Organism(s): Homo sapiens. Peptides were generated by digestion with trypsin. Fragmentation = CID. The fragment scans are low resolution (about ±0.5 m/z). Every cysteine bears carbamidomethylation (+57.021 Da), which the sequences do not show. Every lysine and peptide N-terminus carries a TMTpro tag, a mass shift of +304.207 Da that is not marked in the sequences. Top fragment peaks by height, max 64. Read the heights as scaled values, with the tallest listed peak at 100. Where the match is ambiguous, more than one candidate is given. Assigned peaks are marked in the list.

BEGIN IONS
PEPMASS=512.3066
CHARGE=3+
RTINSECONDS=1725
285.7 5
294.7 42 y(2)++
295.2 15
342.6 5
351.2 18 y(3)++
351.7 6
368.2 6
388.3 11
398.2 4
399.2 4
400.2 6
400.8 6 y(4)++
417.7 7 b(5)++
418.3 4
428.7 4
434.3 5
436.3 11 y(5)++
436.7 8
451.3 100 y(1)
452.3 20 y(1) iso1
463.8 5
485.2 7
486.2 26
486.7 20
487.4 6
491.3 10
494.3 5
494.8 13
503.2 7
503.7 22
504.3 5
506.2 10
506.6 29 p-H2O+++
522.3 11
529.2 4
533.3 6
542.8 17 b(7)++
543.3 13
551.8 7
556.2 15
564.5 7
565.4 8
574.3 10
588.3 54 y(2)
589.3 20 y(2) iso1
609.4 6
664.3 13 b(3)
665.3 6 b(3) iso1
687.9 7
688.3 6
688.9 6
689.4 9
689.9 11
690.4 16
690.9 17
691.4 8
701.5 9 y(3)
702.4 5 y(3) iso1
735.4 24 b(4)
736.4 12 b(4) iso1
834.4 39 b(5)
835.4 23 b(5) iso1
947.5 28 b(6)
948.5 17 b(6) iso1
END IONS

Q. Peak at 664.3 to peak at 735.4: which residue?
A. The gap amounts to 71.1; the matching residue is alanine (A) at residue mass 71.0.

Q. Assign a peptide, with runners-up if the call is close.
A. ETEAVIHK (0.99)

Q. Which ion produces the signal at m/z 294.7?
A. m/z: 294.7 | Ion: y(2)++ | Description: the last 2 residues (HK), charge 2+

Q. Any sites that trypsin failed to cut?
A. Zero missed sites.

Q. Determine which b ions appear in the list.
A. b3, b4, b5, b6 and b7.

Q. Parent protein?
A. Dynein axonemal assembly factor 5 (DNAAF5, Q86Y56), residues 827 to 834.